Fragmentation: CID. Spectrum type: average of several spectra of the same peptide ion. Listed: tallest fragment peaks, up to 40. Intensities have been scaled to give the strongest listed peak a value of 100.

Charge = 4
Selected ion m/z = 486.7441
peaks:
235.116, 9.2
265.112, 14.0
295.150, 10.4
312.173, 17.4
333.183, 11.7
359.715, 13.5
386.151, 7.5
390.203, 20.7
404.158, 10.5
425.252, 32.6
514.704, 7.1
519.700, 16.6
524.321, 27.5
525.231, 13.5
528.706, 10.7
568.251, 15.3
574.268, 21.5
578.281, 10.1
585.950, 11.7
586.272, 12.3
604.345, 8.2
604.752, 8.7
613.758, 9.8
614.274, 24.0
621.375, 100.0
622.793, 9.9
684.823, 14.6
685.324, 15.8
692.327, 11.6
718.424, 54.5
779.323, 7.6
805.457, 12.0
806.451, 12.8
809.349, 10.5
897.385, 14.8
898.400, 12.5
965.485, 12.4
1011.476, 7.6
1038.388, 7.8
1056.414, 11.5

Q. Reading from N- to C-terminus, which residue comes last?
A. The residue is arginine (R).

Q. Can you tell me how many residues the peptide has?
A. 16 amino acid residues.

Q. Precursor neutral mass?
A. Mass (neutral) 1942.947 Da, computed as (m/z − 1.00728) × 4.

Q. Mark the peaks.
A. 295.150 = y2-NH3 | 312.173 = y2 | 359.715 = y6^2 | 386.151 = internal HEH-H2O | 404.158 = internal HEH | 425.252 = y3 | 524.321 = y4 | 604.345 = y5-NH3 | 604.752 = b10-H2O^2 | 613.758 = b10^2 | 621.375 = y5 | 684.823 = y11^2 | 685.324 = y11^2 13C | 718.424 = y6 | 805.457 = y7 | 965.485 = y8

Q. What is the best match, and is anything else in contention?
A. GLEYLHEHC[+57.0215]SPPVIHR
Certainty: 0.99
Not ruled out: nothing close

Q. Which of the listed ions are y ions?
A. y2, y3, y4, y5, y6, y7, y8 and y11.